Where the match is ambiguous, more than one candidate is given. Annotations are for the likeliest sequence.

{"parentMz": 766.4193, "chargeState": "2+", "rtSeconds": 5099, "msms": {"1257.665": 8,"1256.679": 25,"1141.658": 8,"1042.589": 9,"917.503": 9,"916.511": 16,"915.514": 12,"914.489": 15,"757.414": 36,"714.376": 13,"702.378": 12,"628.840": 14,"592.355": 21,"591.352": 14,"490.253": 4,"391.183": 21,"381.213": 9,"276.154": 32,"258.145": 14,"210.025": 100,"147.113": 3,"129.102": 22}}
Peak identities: {"y1 +K": 147.113, "y2 +E": 276.154, "y3 +D": 391.183, "y4 +V": 490.253, "b6": 714.376, "b8 +SI": 914.489, "b9 +K": 1042.589, "b10 +V": 1141.658, "b11 +D": 1256.679, "b11 2+": 628.840, "y1-H2O": 129.102, "y2-H2O": 258.145, "prec-H2O 2+": 757.414}
Plausible peptides:
* SIERLDSIKVDEK (0.75)
* SIERLDSLKVDEK (0.25)
The I/L forms fit the peaks equally well.
Precursor neutral mass: 1530.824 Da

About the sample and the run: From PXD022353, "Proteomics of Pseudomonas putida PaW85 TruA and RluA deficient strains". Sample source (organism): Pseudomonas putida KT2440. Recorded for this sample: strain: PaW85 (KT2440 isogenic); material: whole cells; genotype: rluA deletion; medium: M9 glucose + casamino acids; time: mid-log phase. The sample was digested using trypsin. The instrument in this experiment was LTQ Orbitrap XL.